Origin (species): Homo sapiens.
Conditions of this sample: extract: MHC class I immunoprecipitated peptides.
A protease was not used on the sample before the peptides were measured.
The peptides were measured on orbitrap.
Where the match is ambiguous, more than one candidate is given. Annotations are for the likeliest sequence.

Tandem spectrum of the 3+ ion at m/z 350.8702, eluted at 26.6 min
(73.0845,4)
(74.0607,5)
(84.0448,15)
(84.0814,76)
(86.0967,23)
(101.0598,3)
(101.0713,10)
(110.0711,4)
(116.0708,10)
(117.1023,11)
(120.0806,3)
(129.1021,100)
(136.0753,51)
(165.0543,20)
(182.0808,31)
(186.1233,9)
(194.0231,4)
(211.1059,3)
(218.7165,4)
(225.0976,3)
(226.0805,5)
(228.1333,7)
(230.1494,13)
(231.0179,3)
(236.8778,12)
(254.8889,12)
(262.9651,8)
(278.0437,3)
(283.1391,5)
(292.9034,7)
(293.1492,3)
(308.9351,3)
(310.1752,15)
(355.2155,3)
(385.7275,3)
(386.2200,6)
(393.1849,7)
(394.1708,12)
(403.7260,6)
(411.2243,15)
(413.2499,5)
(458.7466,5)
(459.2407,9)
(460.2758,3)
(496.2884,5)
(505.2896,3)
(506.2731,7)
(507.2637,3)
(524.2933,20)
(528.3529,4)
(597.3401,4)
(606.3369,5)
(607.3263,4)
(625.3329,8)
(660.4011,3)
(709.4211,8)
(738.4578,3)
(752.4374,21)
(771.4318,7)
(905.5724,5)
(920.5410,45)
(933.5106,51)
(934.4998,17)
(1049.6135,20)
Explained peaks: {"182.0808": "y1", "310.1752": "y2", "411.2243": "y3", "709.4211": "y6", "355.2155": "y6++", "228.1333": "b2", "293.1492": "y2-NH3", "403.7260": "y7-NH3++", "933.5106": "y8-H2O", "934.4998": "y8-NH3", "211.1059": "b2-NH3", "413.2499": "NGKI internal", "74.0607": "T immonium", "84.0448": "Q-NH3 immonium", "84.0814": "K-NH3 immonium", "86.0967": "L/I immonium", "101.0713": "Q immonium", "136.0753": "Y immonium"}
Proposed peptide: VQNGKITKY (secure)
Monoisotopic mass: 1049.5869 Da
Intensity explained: 43%
Bonds covered: 5 of 8
Source protein: Usherin (USH2A, O75445)
Species: Homo sapiens
Order not fixed by the main ion series: V1-Q2, G4-I6